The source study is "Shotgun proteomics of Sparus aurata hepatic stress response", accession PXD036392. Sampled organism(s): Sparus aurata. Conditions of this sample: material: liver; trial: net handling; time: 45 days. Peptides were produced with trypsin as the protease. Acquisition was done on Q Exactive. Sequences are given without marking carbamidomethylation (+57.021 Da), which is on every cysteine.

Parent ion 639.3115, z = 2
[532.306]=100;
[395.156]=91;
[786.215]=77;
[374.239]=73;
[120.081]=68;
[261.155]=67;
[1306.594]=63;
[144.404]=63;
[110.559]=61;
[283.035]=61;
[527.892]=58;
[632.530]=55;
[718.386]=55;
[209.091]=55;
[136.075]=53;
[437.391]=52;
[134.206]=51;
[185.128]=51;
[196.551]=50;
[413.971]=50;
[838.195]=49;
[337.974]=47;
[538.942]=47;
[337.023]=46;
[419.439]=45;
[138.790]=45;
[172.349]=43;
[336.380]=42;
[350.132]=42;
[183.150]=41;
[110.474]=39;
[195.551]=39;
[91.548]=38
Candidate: EPADFWSALGGK, 90%
Mass error: -0.3 ppm; Explained intensity: 28%; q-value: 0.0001; Protein match: Scinderin like b (scinlb, A0A671XT38); Location: 637-648; Taxon: Sparus aurata; Residues the ladder does not order: E1-F5, S7-A8, G10-K12
Explained peaks:
mz,ion
120.081,immonium F
209.091,b2-H2O
261.155,y3
374.239,y4
395.156,b4-H2O
532.306,y6
718.386,y7